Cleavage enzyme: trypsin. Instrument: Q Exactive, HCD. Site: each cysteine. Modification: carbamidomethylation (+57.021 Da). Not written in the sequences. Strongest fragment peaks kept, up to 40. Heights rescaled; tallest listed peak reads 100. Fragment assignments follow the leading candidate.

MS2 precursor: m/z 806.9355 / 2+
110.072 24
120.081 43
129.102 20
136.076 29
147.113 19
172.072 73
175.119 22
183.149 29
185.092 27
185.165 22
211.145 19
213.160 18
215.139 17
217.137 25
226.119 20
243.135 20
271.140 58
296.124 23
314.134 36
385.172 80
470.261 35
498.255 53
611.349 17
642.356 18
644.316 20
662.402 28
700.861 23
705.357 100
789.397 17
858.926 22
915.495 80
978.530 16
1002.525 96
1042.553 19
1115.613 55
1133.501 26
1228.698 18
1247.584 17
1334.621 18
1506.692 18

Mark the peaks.
ion	m/z
y1	147.113
y6	705.357
y8	915.495
y9	1002.525
y10	1115.613
y11	1228.698
b2	185.092
b3	314.134
b4	385.172
b5	498.255
y1-H2O	129.102
b3-H2O	296.124
a5	470.261
int. PL-CO	183.149
int. PL	211.145
imm(F)	120.081

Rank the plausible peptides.
* PSEALLSPLPFGEQK (0.99)

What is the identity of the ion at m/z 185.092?
Identity of m/z 185.092: b2 - the first 2 residues (PS), charge 1+.

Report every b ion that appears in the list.
b2, b3, b4 and b5.